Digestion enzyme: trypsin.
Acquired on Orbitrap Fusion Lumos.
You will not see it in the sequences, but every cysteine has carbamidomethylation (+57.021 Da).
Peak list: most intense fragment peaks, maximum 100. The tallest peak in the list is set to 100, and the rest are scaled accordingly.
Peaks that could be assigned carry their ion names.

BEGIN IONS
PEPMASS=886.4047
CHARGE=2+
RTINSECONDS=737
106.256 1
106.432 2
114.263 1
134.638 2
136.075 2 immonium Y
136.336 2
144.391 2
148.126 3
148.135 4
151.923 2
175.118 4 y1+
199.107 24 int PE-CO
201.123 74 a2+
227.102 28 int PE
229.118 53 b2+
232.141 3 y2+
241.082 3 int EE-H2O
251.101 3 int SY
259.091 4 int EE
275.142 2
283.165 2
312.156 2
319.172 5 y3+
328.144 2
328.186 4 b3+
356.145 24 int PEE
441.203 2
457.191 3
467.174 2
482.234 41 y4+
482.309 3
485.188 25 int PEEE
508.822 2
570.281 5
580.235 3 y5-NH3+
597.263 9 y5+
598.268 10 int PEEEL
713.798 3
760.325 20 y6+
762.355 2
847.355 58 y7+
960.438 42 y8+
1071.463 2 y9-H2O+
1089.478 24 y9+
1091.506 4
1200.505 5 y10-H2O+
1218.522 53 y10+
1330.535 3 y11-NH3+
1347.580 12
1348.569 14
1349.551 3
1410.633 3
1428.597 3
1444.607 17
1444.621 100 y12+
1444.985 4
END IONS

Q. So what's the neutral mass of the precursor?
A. 1770.795 Da, i.e. (m/z − 1.00728) × 2.

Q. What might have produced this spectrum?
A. DIVPEEELSYDYSGR, probability 99%

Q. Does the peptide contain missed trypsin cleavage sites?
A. No.

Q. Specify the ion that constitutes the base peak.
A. Peak m/z 1444.621 -> y12+: the last 12 residues (PEEELSYDYSGR), charge 1+.

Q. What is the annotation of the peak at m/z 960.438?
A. m/z 960.438, ion y8+, the last 8 residues (LSYDYSGR), charge 1+.

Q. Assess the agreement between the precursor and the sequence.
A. The calculated value is m/z 886.4047, and the resulting error is 0.0 ppm.